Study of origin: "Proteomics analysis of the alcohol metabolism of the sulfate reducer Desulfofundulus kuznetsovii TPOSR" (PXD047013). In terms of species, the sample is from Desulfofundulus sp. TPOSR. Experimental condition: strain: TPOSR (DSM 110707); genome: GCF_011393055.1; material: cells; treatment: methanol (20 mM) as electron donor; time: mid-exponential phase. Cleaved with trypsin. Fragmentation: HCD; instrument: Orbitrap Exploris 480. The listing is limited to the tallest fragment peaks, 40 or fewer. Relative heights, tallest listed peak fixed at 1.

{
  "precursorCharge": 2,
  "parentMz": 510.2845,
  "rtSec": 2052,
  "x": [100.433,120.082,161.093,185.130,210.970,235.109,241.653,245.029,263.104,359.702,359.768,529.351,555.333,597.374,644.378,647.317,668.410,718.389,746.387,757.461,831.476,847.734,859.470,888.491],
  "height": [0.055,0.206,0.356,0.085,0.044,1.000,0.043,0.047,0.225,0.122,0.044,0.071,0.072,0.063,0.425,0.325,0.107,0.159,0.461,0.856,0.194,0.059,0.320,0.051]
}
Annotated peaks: y(2) 161.093, y(5) 529.351, y(6) 644.378, y(7) 757.461, b(2) 263.104, b(5) 647.317, b(6) 746.387, b(7) 859.470, a(2) 235.109, a(6) 718.389, a(7) 831.476, internal IA 185.130, F immonium 120.082
Candidate sequences: {"DFIDRVIAA": "99%"}
Mods: none
Molecular formula: C46H74N12O14
Calculated mass: 1018.5447 Da
Precursor error: +9.5 ppm
Share of listed intensity explained: 87%
From protein: DctP family TRAP transporter solute-binding subunit (GFC01_00345, A0A6N7IM54)
Position in protein: 354-362
Observed mass: 1018.554 Da
Peptide ends: one end was not made by the enzyme
Order taken from the database: D1-F2